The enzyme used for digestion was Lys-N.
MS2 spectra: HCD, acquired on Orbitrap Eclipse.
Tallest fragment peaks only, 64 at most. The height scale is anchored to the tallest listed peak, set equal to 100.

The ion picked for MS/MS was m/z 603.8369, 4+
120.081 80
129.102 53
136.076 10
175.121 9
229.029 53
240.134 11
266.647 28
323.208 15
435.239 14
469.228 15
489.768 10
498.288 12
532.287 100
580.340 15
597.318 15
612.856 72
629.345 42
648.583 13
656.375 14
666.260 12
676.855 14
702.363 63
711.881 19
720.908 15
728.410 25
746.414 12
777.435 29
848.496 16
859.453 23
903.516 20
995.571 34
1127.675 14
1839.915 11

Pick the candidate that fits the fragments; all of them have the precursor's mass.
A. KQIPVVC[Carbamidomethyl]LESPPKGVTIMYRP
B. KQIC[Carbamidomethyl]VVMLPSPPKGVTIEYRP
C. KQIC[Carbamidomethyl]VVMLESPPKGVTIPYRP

Answer: C, KQIC[Carbamidomethyl]VVMLESPPKGVTIPYRP.

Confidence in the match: highly likely
Fragment ions: 120.081: b2-H2O²⁺; 136.076: immonium Y; 240.134: b2-NH3; 266.647: y4²⁺; 323.208: internal PPK; 435.239: y3; 532.287: y4; 612.856: y11²⁺; 629.345: b5; 656.375: y12²⁺; 711.881: y13-H2O²⁺; 720.908: y13²⁺; 728.410: b6; 746.414: y6; 777.435: y14²⁺; 859.453: b7; 1127.675: y10